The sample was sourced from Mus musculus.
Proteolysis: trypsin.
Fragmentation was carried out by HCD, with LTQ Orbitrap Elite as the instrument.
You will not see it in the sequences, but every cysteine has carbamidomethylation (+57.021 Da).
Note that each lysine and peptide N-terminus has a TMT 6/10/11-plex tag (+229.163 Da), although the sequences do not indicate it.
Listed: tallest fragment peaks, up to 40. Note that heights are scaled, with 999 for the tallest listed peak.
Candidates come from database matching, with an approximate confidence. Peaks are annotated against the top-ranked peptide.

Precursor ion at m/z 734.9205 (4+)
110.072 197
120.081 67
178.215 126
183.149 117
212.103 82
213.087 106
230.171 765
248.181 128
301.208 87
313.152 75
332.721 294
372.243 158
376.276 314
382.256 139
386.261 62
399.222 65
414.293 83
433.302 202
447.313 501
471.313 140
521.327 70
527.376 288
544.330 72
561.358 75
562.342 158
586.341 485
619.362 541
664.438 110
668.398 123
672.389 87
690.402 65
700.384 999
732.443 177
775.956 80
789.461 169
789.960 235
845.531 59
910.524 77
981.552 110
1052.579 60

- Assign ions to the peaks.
  y1 +K = 376.276 | y2 +A = 447.313 | y3 +D = 562.342 | y4 +G = 619.362 | y5 +L = 732.443 | y6 +L = 845.531 | b1 +A = 301.208 | b2 +A = 372.243 | b3 +V = 471.313 | b4 +D = 586.341 | b5 +N = 700.384 | b7 +PI = 910.524 | b10++ +FYK = 789.461 | y3-H2O = 544.330 | a5 = 672.389 | NP internal = 212.103 | PNT internal = 313.152 | LLGD internal = 399.222 | YK internal = 521.327 | FYK internal = 668.398 | immonium F = 120.081 | whole tag = 230.171 | b10++ isotope = 789.960

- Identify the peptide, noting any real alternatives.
  AAVDNPIFYKPNTAMLLGDAK
Confidence: 0.99
Close rivals: n/a

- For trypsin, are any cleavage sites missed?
  Zero.

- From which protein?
  NAD(P) transhydrogenase, mitochondrial (Nnt, Q61941), residues 1050 to 1070.